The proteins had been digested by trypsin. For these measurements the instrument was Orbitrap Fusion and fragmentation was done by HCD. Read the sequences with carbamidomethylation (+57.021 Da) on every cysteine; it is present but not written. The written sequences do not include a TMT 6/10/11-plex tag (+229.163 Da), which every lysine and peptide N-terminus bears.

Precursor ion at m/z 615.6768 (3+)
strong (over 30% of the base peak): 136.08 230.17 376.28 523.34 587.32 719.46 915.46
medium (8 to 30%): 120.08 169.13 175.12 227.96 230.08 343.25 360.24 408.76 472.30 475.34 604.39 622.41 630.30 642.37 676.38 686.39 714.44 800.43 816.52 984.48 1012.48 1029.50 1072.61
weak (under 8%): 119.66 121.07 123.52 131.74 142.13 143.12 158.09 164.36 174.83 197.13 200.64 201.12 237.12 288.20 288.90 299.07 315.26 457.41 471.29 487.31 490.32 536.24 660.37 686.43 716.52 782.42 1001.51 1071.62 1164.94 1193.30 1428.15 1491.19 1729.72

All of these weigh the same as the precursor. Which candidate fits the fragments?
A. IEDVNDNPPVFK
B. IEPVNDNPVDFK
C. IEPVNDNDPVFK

Choice A, IEDVNDNPPVFK.

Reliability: high
Annotated peaks: 587.32 -> b3+, 719.46 -> y4+, 523.34 -> y2+, 230.17 -> whole tag, 915.46 -> b6+, 376.28 -> y1+, 622.41 -> y3+, 1029.50 -> b7+, 686.39 -> b4+, 408.76 -> y5++, 360.24 -> y4++, 169.13 -> int PV-CO, 1012.48 -> b7-NH3+, 472.30 -> b2+, 816.52 -> y5+, 230.08 -> int ND, 343.25 -> b1+, 120.08 -> Imm-F, 800.43 -> b5+, 315.26 -> a1+, 1001.51 -> a7+, 197.13 -> int PV, 782.42 -> b5-H2O+